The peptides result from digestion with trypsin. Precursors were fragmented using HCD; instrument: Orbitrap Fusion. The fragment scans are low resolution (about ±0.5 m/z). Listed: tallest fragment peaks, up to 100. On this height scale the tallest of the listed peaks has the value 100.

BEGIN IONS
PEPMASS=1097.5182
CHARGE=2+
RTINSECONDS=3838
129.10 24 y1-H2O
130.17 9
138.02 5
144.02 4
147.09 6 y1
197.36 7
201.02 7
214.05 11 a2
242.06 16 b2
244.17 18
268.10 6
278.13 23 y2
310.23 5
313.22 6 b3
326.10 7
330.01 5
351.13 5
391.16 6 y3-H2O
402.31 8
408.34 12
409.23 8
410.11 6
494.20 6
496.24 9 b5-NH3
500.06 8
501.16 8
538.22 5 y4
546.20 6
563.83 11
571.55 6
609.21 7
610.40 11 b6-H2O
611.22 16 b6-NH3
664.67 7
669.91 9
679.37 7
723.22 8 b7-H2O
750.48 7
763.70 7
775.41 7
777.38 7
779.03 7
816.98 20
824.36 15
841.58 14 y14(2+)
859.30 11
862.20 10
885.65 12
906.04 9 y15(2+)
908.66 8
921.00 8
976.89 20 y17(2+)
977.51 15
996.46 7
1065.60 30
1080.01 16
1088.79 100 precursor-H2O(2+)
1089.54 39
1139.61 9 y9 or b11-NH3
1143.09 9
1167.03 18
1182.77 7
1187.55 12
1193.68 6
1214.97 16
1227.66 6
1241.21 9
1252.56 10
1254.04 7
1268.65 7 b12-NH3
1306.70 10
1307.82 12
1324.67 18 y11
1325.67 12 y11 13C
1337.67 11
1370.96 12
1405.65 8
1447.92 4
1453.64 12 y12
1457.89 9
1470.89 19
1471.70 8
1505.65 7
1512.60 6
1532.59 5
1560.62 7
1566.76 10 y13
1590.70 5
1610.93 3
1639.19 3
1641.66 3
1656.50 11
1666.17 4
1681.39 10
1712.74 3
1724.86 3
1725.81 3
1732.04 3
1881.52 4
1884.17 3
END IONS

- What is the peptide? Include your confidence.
  QLAAEDLEGKTEEEIEMMK
Assignment confidence: 99%